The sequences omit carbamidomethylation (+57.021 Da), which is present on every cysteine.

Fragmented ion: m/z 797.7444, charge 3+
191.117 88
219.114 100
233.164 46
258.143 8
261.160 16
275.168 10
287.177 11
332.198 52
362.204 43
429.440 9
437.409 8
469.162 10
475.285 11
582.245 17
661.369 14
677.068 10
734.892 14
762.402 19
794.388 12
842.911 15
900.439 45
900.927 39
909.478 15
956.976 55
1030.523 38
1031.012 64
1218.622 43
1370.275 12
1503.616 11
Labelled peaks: y2 +QK 275.168, y3 +S 362.204, y4 +L 475.285, y5 +W 661.369, y6 +T 762.402, y7 +F 909.478, y10 +THA 1218.622, y12 2+ +HI 734.892, y14 2+ +ES 842.911, y15 2+ +D 900.439, y16 2+ +I 956.976, y17 2+ +F 1030.523, b2 +AF 219.114, b3 +I 332.198, y2-NH3 258.143, a2 191.117, internal FI-CO 233.164, internal FI 261.160
Best candidate: AFIFIDESHITHAFTWLSQK
P(correct): 0.99
Lower-ranked matches: n/a
Monoisotopic mass: 2390.2059 Da; Bonds covered: 13 of 19; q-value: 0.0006; Organism: Mus musculus; Observed mass: 2390.211 Da

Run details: The sample material stems from Mus musculus. Recorded for this sample: material: plasma-derived exosomes; treatment: untreated. The digesting enzyme was trypsin. For these measurements the instrument was Q Exactive.